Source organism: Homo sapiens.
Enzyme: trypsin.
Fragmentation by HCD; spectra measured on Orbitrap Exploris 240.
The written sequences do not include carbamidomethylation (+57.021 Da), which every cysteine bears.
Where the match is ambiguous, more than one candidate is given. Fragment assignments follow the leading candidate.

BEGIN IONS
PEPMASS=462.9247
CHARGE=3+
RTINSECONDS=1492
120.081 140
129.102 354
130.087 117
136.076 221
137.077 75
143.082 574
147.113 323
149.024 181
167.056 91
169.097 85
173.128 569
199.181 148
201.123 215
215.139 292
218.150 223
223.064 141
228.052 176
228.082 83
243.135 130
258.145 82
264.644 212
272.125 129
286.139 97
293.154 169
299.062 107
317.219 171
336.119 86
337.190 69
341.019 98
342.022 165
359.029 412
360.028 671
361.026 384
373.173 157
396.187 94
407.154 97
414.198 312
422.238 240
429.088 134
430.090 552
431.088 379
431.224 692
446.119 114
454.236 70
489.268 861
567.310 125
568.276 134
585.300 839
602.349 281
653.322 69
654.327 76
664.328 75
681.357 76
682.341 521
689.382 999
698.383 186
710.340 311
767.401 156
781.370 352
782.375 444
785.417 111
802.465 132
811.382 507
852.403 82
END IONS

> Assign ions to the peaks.
- 147.113: y1
- 218.150: y2
- 317.219: y3
- 489.268: y5
- 602.349: y6
- 689.382: y7
- 802.465: y8
- 431.224: b4
- 264.644: b5(2+)
- 585.300: b6
- 293.154: b6(2+)
- 698.383: b7
- 785.417: b8
- 129.102: y1-H2O
- 130.087: y1-NH3
- 201.123: y2-NH3
- 414.198: b4-NH3
- 568.276: b6-NH3
- 681.357: b7-NH3
- 767.401: b8-H2O
- 258.145: internal GIS
- 272.125: internal GDV
- 286.139: internal IGD
- 373.173: internal SIGD

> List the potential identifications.
KSTNPGISIGDVAK
Estimated confidence: confident

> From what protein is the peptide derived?
High mobility group protein B3 (HMGB3, O15347), residues 112 to 125.

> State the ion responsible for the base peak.
Peak m/z 689.382 -> y7: the last 7 residues (SIGDVAK), charge 1+.

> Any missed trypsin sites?
The number of missed sites is 1: after K1.

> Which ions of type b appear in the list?
b4, b5, b6, b7 and b8.